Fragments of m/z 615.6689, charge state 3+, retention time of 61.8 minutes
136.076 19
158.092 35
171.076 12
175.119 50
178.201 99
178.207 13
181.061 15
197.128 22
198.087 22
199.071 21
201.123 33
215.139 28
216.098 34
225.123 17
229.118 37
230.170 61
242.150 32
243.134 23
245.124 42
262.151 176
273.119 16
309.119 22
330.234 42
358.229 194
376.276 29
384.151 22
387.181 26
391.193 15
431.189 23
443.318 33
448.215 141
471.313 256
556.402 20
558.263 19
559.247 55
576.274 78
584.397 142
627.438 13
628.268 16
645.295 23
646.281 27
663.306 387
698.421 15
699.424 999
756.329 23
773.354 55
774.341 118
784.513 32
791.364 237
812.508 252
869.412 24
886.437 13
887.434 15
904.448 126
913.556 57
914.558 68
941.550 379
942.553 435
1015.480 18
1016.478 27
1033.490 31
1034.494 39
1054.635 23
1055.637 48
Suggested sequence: [TMT6plex]-QLLDLELQSQGESR
ID confidence: very high, 99%
Molecular formula: C75[13C]4H134N21[15N]O28
Calculated monoisotopic mass: 1843.9842 Da
Precursor error: +0.3 ppm
Explained intensity: 90%
Backbone bonds with an ion: 13 of 13
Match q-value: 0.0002
Fragment ions: 158.092 is y1-NH3, 175.119 is y1, 201.123 is LD-CO internal, 215.139 is LE-CO internal, 216.098 is y4-NH3++, 225.123 is LE-H2O internal, 229.118 is LD internal, 230.170 is intact tag, 242.150 is LQ internal, 243.134 is LE internal, 245.124 is y2-NH3, 262.151 is y2, 273.119 is SQG internal, 330.234 is a1, 358.229 is b1, 387.181 is y7-H2O++, 391.193 is y3, 431.189 is y4-NH3, 443.318 is a2, 448.215 is y4, 471.313 is b2, 556.402 is a3, 558.263 is y5-H2O, 559.247 is y5-NH3, 576.274 is y5, 584.397 is b3, 645.295 is y6-H2O, 646.281 is y6-NH3, 663.306 is y6, 699.424 is b4, 773.354 is y7-H2O, 774.341 is y7-NH3, 784.513 is a5, 791.364 is y7, 812.508 is b5, 886.437 is y8-H2O, 887.434 is y8-H2O isotope, 904.448 is y8, 913.556 is a6, 941.550 is b6, 942.553 is b6 isotope, 1015.480 is y9-H2O, 1033.490 is y9, 1034.494 is y9 isotope, 1054.635 is b7

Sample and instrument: The biological source of the sample is Mus musculus. Conditions of this sample: run type: fraction series; material: liver; genotype: Hlcs floxed; time: 24 h fasted; tmt mix: eGFP-injected control and iCre-injected Hlcs liver knockout; fraction: 13. The protease used was trypsin. Acquired on Orbitrap Fusion Lumos with HCD.